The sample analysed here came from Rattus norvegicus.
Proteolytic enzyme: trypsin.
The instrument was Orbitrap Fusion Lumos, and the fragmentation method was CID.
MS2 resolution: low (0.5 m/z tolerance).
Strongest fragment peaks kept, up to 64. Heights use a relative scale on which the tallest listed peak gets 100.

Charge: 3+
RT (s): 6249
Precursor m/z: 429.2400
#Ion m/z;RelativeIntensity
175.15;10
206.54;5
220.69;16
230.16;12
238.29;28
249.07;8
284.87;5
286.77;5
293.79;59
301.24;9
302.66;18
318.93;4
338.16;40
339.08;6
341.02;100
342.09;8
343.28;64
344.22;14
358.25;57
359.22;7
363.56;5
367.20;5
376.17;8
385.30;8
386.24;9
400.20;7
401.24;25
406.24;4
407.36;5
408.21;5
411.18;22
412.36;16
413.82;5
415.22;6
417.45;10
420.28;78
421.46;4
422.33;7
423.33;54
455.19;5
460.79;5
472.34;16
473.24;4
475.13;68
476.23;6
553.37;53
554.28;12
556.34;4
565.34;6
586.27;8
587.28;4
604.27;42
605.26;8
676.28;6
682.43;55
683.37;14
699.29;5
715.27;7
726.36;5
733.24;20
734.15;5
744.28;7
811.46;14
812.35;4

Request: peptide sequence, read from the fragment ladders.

Neutral precursor mass: 1284.698 Da, from m/z 429.2400 at charge 3+.

The y ions, taken from the C-terminus, build up from water plus a proton (19.018):
y1 175.15: +156.13 = R
y2 338.16: +163.01 = Y
y3 475.13: +136.97 = H
y4 604.27: +129.14 = E
y5 733.24: +128.97 = E
Intact peptide (MH+) less the final y ion: 552.47 = tentatively C(+57.02) + Y, or H + W, after taking off the terminal +229.16, order unknown

b ions: N-terminus first, starting mass one proton (1.007):
b1 343.28: +342.27 = L/I with the terminal +229.16
b3 553.37: +210.09 = tentatively L/I + P, order unknown
b4 682.43: +129.06 = E
b5 811.46: +129.03 = E
Remaining mass between the last b ion and MH+ - H2O: 456.23 = tentatively K(+229.16) + V, order unknown

Together the steps give [+229.1629]-L<210.09>EEHYR, with each open stretch written as its mass. Any L could be I.

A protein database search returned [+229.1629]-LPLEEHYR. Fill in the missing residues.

210.09 = PL (calculated 210.137)
Calculated mass 1284.703 Da; observed 1284.698 Da.

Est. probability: 99%
Fragment assignments: 175.15: y(1), 338.16: y(2), 475.13: y(3), 238.29: y(3)^2+, 604.27: y(4), 302.66: y(4)^2+, 733.24: y(5), 367.20: y(5)^2+, 472.34: y(7)^2+, 343.28: b(1), 220.69: b(2)^2+, 553.37: b(3), 682.43: b(4), 811.46: b(5), 406.24: b(5)^2+, 556.34: b(7)^2+, 586.27: y(4)-H2O, 715.27: y(5)-H2O, 422.33: b(2)-H2O, 423.33: parent-H2O^3+, 476.23: y(3) iso1, 554.28: b(3) iso1, 605.26: y(4) iso1, 683.37: b(4) iso1, 734.15: y(5) iso1, 812.35: b(5) iso1